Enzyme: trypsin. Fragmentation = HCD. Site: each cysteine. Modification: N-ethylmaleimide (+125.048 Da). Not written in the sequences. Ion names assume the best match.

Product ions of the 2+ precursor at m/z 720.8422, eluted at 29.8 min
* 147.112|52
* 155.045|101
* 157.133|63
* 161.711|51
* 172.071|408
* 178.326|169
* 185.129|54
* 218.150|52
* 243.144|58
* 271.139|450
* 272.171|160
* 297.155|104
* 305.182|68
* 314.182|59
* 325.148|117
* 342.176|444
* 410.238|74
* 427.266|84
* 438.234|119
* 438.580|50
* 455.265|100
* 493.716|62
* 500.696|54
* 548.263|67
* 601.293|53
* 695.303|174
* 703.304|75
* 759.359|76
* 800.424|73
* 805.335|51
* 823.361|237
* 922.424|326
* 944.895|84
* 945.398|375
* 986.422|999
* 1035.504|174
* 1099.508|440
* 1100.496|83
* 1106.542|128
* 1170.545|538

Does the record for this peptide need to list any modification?
Yes, this peptide carries oxidation on M8.

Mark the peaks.
- 147.112: y1
- 218.150: y2
- 305.182: y3
- 548.263: y5
- 695.303: y6
- 823.361: y7
- 986.422: y8
- 493.716: y8 2+
- 1099.508: y9
- 1170.545: y10
- 172.071: b2
- 271.139: b3
- 342.176: b4
- 455.265: b5
- 759.359: y7-CH4SO
- 922.424: y8-CH4SO
- 1035.504: y9-CH4SO
- 1106.542: y10-CH4SO
- 155.045: b2-NH3
- 325.148: b4-NH3
- 438.234: b5-NH3
- 601.293: b6-NH3
- 243.144: a3
- 314.182: a4
- 427.266: a5
- 157.133: internal-AI-CO
- 185.129: internal-AI

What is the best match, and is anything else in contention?
GNVAIYQM[Oxidation]NESAK - 0.99